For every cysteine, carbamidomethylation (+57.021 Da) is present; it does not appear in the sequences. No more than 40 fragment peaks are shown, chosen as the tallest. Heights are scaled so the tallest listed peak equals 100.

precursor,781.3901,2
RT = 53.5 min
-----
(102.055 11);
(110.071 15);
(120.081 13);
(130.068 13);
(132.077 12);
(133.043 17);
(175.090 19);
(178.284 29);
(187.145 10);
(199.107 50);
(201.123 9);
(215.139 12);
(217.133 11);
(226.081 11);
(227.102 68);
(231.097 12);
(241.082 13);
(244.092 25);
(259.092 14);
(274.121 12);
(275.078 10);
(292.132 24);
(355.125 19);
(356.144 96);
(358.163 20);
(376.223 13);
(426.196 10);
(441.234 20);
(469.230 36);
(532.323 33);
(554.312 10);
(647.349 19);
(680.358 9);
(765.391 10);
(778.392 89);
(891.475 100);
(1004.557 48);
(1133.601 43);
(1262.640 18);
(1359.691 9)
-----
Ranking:
  MAPEEIIMDRPFL	high
Molecular formula: C70H112N16O20S2
Monoisotopic mass: 1560.7680 Da
Precursor error: -1.5 ppm
Backbone bonds with an ion: 9 of 12
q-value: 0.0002
Observed mass: 1560.766 Da
Termini: one end was not made by the enzyme
Order taken from the database: M1-A2, P11-L13
Annotated peaks: Imm-E at 102.055, Imm-F at 120.081, a2 at 175.090, internal PE-CO at 199.107, internal PE at 227.102, internal EE-CO at 231.097, internal EE-H2O at 241.082, internal EE at 259.092, internal PEE at 356.144, y3 at 376.223, internal PEEI at 469.230, y4 at 532.323, y5 at 647.349, y11(2+) at 680.358, y6 at 778.392, y7 at 891.475, y8 at 1004.557, y9 at 1133.601, y10 at 1262.640, y11 at 1359.691

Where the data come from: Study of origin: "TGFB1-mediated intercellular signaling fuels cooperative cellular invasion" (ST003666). This one is from Homo sapiens. Sample conditions: material: conditioned medium; strain: follower subpopulation. The proteins underwent trypsin digestion. Measured on Thermo Orbitrap Fusion Lumos Tribrid (HCD).